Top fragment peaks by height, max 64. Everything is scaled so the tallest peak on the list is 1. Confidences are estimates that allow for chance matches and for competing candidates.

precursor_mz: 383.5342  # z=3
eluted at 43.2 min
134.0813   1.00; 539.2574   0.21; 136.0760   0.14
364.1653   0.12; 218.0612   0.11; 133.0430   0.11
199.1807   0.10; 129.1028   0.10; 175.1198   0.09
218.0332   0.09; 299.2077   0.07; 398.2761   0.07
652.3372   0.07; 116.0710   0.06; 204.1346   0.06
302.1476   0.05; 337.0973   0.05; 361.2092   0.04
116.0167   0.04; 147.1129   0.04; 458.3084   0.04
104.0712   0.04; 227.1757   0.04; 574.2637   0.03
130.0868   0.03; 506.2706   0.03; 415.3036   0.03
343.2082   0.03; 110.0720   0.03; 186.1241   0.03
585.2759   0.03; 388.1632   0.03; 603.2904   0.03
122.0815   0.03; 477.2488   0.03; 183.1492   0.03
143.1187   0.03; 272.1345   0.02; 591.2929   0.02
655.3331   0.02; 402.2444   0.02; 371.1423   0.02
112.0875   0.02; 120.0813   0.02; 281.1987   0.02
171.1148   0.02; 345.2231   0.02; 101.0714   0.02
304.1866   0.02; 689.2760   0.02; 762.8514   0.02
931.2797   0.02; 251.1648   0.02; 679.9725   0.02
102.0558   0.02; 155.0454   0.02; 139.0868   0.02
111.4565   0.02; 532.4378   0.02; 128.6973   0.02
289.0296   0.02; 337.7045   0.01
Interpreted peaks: 147.11 y1 | 204.13 y2 | 364.17 y3 | 477.25 y4 | 591.29 y5 | 186.12 b2 | 299.21 b3 | 398.28 b4 | 129.10 y1-H2O | 130.09 y1-NH3 | 574.26 y5-NH3 | 281.20 b3-H2O | 133.04 Imm-C(cam)
ID: KGIVC[Carbamidomethyl]NLC[Carbamidomethyl]GK
Conf.: 99%
Not ruled out: none
Mods: carbamidomethylation on C5 and carbamidomethylation on C8 | Formula: C47H85N15O14S2 | Calculated mass: 1147.5842 Da | Protein match: Zinc finger CCHC domain-containing protein 3 (ZCCHC3, Q9NUD5) | Species: Homo sapiens | Neutral mass: 1147.581 Da

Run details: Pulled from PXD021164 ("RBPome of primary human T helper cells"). Source species: Homo sapiens. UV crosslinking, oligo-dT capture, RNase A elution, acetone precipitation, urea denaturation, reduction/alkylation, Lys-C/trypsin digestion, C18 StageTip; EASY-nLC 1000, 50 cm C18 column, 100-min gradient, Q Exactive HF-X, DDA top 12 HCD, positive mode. Sample details: material: induced regulatory CD4+ T cells; treatment: UV crosslinking; extract: oligo-dT RNA interactome capture eluate, RNase treated. Proteins were proteolysed with trypsin. Peptides were fragmented with HCD.